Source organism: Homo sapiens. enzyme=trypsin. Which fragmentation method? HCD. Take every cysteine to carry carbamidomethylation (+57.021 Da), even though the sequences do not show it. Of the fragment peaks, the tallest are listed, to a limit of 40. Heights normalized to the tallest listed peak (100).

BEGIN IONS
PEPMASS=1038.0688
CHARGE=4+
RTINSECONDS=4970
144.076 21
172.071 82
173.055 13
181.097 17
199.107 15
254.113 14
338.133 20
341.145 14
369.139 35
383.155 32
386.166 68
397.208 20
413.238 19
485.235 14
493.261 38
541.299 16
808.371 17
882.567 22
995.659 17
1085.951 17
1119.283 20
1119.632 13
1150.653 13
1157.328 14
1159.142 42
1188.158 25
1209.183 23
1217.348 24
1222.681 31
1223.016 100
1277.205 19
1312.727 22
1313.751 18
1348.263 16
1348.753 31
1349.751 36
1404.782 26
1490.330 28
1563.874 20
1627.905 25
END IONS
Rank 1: (ac)-QVDVPTLTGAFGILAAHVPTLQVLRPGLVVVHAEDGTTSK - 60%
Ion assignments: {"y36+++ M+1": 1223.02, "y22++": 1159.14, "y5": 493.26, "y36+++": 1222.68, "y26++ M+1": 1348.75, "y27++": 1404.78, "y25++": 1312.73, "internal-PTLT": 413.24, "y24++": 1277.21, "y8": 808.37, "internal-PTLTGA": 541.30, "y26++": 1348.26}